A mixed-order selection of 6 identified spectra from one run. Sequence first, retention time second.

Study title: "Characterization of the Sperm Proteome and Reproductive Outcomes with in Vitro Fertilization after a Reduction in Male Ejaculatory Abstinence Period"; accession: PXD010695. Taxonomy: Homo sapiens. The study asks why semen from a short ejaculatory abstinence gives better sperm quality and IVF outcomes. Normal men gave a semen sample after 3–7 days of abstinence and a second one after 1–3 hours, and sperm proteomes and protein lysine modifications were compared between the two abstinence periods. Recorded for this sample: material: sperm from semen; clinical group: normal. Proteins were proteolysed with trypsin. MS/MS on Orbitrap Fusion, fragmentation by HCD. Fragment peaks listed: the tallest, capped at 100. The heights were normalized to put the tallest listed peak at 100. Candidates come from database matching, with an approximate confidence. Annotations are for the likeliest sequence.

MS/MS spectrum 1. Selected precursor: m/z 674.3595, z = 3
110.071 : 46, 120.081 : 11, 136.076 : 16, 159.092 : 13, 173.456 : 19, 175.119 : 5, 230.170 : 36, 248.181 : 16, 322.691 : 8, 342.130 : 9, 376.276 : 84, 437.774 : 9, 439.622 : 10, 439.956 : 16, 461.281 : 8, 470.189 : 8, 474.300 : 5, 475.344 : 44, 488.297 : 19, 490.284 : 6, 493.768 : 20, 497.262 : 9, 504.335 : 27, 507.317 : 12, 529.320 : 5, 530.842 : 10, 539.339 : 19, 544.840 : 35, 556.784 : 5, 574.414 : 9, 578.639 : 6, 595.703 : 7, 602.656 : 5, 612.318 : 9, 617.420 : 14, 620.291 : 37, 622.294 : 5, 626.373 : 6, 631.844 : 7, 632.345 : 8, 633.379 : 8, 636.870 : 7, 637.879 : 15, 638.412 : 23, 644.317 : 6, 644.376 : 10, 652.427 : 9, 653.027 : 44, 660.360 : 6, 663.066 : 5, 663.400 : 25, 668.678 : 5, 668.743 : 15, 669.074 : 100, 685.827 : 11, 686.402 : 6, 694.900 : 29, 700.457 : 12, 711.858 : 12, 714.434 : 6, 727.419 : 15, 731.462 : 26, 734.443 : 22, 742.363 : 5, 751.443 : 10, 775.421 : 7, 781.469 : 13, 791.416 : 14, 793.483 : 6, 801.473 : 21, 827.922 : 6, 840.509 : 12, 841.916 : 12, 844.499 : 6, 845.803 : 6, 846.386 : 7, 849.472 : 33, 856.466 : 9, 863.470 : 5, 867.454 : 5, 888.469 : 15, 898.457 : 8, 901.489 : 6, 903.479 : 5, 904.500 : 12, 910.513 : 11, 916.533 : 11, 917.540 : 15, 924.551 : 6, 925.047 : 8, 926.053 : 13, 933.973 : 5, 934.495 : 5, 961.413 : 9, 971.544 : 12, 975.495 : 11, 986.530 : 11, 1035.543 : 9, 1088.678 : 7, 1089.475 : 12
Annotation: imm H 110.071, tag ion 230.170, y1 376.276, y2 475.344, y6++ 493.768, y3 574.414, b9++ 644.317, p-CH4SO+++ 653.027, p-NH3+++ 668.678, b5-CH4SO 727.419, y4 734.443, b5 791.416, y5 849.472, b6 904.500, b7-CH4SO 971.544, y6 986.530, b7 1035.543
Sequences that fit:
1. [TMT6plex]-M[Oxidation]LTEAIMHDC[Carbamidomethyl]VVK[TMT6plex] | 99%
Elution time: 24.8 minutes

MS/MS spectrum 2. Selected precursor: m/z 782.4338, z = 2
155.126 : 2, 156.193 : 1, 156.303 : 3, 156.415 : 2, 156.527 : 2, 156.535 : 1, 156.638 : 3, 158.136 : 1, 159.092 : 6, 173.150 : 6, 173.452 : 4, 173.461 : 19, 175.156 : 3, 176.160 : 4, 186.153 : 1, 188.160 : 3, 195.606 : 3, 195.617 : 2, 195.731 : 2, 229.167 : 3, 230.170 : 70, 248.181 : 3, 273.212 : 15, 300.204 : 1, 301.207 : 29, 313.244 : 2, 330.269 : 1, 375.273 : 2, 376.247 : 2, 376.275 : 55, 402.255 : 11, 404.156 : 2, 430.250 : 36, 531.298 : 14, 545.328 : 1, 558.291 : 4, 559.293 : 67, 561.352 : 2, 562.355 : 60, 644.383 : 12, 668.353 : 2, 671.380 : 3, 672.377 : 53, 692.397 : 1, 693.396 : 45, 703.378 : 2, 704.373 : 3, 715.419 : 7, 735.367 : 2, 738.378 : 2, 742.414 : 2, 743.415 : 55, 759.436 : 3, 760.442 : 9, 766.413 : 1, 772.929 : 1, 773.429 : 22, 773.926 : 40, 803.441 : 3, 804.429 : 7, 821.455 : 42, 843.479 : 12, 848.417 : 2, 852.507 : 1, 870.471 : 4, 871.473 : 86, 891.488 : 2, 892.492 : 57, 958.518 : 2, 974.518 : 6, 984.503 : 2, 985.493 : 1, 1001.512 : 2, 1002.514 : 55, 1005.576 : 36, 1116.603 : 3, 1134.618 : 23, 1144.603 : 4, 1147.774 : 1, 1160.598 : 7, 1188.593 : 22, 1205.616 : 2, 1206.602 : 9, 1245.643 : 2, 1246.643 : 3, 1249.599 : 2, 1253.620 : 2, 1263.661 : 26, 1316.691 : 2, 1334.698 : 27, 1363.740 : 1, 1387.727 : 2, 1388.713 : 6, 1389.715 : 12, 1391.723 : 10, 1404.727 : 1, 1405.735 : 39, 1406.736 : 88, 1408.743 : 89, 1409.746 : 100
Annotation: imm W 159.092, tag ion 230.170, a1 273.212, b1 301.207, y1 376.275, a2 402.255, b2 430.250, a3 531.298, y2-NH3 545.328, b3 559.293, y2 562.355, a4 644.383, b4 672.377, y3 693.396, a5 715.419, b5 743.415, p-H2O++ 773.429, p-NH3++ 773.926, y4-H2O 803.441, y4-NH3 804.429, y4 821.455, a6 843.479, b6 871.473, y5 892.492, a7 974.518, b7-H2O 984.503, b7-NH3 985.493, b7 1002.514, y6 1005.576, y7-H2O 1116.603, y7 1134.618, a8 1160.598, b8 1188.593, y8-H2O 1245.643, y8-NH3 1246.643, y8 1263.661
Sequences that fit:
1. [TMT6plex]-AEELAQMWK[TMT6plex] | 99%
Elution time: 29.9 minutes

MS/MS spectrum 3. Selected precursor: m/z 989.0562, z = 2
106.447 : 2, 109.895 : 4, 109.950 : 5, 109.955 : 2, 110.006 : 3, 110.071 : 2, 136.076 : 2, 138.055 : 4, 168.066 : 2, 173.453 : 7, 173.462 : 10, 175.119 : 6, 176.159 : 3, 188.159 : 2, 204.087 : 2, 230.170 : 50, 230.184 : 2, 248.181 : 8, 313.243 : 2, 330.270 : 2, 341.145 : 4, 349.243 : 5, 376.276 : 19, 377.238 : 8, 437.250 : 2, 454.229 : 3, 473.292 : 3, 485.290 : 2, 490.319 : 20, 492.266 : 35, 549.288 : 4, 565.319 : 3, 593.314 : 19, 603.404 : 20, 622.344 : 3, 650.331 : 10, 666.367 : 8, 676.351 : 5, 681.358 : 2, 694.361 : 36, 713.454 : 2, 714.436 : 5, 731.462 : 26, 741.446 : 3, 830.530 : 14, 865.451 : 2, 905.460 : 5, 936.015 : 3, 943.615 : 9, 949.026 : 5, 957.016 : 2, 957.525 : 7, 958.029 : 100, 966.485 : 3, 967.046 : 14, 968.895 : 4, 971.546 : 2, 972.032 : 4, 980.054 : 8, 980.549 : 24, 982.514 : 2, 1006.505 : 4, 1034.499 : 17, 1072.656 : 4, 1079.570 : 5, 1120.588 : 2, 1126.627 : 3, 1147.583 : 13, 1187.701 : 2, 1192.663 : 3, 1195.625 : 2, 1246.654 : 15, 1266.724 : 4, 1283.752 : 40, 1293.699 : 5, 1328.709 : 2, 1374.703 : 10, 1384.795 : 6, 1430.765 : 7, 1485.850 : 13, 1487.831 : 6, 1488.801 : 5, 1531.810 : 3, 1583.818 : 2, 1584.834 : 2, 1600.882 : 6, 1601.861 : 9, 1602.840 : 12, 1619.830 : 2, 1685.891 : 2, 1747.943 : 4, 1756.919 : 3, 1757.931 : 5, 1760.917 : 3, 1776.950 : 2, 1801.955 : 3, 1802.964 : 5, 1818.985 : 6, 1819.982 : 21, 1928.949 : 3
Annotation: tag ion 230.170, PNE internal 341.145, a1 349.243, y1 376.276, b1 377.238, PNEL internal 454.229, y2-NH3 473.292, y2 490.319, b2 492.266, a3 565.319, b3 593.314, y3 603.404, a4 666.367, b4-H2O 676.351, PNELVQ internal 681.358, b4 694.361, y4-H2O 713.454, y4-NH3 714.436, y4 731.462, y5 830.530, b6 905.460, y6 943.615, p-H2O++ 980.054, p-NH3++ 980.549, a7 1006.505, b7 1034.499, y7 1072.656, b8 1147.583, b9 1246.654, y9-NH3 1266.724, y9 1283.752, b10 1374.703, y10 1384.795, y11 1485.850, b12-H2O 1583.818, b12-H2O iso1 1584.834, y12 1600.882
Sequences that fit:
1. [TMT6plex]-FDTTPNELVQLNK[TMT6plex] | 99%
Elution time: 28.9 minutes

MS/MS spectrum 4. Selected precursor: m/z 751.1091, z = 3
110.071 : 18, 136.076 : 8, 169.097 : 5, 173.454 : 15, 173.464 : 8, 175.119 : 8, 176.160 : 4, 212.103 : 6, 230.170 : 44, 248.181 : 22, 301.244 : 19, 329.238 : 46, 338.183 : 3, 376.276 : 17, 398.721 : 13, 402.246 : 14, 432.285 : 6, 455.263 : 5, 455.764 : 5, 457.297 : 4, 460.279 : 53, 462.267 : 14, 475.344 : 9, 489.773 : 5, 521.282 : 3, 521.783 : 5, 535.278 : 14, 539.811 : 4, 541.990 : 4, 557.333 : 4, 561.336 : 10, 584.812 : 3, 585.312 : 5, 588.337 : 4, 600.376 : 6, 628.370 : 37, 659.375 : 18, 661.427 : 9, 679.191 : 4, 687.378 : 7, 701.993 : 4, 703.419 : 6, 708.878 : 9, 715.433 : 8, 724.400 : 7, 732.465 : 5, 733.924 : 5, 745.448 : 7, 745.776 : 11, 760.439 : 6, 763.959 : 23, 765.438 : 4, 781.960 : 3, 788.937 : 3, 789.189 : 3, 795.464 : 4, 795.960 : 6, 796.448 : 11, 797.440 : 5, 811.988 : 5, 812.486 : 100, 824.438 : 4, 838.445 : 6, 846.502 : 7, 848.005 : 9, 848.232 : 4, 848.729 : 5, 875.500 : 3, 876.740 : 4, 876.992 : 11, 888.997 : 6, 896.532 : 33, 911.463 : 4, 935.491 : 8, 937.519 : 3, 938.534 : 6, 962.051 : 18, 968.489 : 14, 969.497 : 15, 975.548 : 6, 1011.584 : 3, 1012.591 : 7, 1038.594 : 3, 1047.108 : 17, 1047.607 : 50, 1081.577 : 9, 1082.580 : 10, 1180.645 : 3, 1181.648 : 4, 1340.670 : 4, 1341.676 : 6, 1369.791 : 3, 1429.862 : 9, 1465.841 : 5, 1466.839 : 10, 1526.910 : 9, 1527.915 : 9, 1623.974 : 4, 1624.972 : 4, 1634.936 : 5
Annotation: PA internal 169.097, tag ion 230.170, a1 301.244, b1 329.238, y1 376.276, a2 432.285, b2 460.279, y2 475.344, b3 557.333, a4 600.376, b4 628.370, y3 661.427, b9++ 703.419, y8++ 715.433, y4 732.465, b10++ 760.439, y9++ 763.959, b11++ 795.960, y10++ 812.486, y5 846.502, y11++ 848.005, b12++ 888.997, y12++ 896.532, b13++ 938.534, y13++ 962.051, y6 975.548, y8 1429.862, y9 1526.910, y9 iso1 1527.915, y10 1623.974, y10 iso1 1624.972
Sequences that fit:
1. [TMT6plex]-VMPAPPPK[TMT6plex]ENAWVK[TMT6plex] | 90%
Elution time: 24.2 minutes

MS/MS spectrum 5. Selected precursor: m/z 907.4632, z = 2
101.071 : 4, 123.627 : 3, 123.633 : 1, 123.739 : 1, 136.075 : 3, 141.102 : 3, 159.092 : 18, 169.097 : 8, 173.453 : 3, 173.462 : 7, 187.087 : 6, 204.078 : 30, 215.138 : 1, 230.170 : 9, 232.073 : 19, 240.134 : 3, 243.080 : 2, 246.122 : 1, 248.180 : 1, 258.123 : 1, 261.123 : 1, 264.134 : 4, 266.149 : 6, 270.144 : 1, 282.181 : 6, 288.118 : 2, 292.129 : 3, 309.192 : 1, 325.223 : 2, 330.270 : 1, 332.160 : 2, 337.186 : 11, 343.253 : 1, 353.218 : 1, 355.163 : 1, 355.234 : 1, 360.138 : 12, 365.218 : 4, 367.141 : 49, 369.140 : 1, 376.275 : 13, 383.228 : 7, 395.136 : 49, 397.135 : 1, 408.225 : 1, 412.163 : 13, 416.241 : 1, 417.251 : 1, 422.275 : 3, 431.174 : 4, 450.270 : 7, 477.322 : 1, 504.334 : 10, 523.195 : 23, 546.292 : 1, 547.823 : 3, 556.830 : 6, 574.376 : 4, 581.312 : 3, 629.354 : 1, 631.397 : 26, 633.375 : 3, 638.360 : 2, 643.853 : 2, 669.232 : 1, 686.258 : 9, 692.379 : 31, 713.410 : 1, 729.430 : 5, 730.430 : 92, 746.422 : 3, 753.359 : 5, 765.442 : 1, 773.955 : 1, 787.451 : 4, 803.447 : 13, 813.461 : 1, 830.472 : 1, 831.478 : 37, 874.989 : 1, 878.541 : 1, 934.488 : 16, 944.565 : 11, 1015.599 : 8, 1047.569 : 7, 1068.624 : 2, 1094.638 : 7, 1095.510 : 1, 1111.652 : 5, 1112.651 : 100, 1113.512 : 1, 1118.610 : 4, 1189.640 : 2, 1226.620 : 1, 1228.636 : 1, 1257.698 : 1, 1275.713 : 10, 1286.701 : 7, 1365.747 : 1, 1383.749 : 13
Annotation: imm W 159.092, tag ion 230.170, PAA internal 240.134, APP internal 266.149, APPA internal 337.186, PAAI internal 353.218, b2 360.138, y1 376.275, b3 431.174, PPAAI internal 450.270, y2 477.322, y3 574.376, PPAAIM internal 581.312, y4 631.397, y11++ 643.853, y12++ 692.379, y5 746.422, y6 803.447, y7 934.488, y8 1047.569, y9 1118.610, y10 1189.640, y11 1286.701, y12-H2O 1365.747, y12 1383.749
Sequences that fit:
1. [Acetyl]-MWAPPAAIMGDGPTK[TMT6plex] | 99%
Elution time: 34.7 minutes

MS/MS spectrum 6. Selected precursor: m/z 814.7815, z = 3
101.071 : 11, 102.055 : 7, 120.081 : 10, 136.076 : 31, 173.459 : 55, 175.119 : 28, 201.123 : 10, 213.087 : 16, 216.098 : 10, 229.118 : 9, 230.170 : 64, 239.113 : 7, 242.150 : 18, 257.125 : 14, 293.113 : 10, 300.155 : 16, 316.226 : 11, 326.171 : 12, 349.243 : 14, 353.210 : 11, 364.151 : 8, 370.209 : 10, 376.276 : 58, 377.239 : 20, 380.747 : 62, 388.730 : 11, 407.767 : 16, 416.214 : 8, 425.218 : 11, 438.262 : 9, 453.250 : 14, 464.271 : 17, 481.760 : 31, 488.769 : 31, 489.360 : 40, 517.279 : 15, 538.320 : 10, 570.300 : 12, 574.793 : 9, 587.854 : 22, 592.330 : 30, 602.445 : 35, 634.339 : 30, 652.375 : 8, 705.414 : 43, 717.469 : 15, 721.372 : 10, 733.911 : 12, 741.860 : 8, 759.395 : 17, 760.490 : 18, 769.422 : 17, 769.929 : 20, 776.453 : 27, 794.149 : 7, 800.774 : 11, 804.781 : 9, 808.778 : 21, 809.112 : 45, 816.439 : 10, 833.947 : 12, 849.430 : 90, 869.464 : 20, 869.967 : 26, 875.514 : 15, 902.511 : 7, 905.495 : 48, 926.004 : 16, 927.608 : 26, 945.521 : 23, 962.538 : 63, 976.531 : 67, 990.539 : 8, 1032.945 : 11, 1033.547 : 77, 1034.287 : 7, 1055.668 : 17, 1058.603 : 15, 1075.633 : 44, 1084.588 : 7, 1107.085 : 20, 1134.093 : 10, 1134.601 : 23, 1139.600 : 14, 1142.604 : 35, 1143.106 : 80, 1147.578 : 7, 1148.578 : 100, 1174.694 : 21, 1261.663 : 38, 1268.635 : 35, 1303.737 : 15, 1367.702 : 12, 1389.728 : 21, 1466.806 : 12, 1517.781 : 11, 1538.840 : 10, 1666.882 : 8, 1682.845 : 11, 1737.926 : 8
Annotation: imm Q 101.071, imm E 102.055, imm F 120.081, imm Y 136.076, y1 175.119, LS internal 201.123, SQ internal 216.098, EV internal 229.118, tag ion 230.170, QL internal 242.150, YE internal 293.113, y3++ 316.226, a1 349.243, EAY internal 364.151, b1 377.239, y4++ 380.747, y5++ 438.262, b2 464.271, y7++ 538.320, y8++ 587.854, b3 592.330, y9++ 652.375, b4 705.414, y10++ 733.911, y4 760.490, y11++ 769.422, y11++ iso1 769.929, b5 776.453, p-H2O+++ 808.778, p-NH3+++ 809.112, y12++ 833.947, y13++ 869.464, y13++ iso1 869.967, y5 875.514, b6 905.495, y14++ 926.004, y6-NH3 945.521, y6 962.538, b7 976.531, y16++ 1033.547, y7-NH3 1058.603, y7 1075.633, b16++ 1134.601, b8 1139.600, y8 1174.694, b9 1268.635, y9 1303.737, b10 1367.702, y10 1466.806, y12 1666.882, b13 1682.845, y13 1737.926
Sequences that fit:
1. [TMT6plex]-FSQLAEAYEVLSDEVK[TMT6plex]R | 99%
Elution time: 35.0 minutes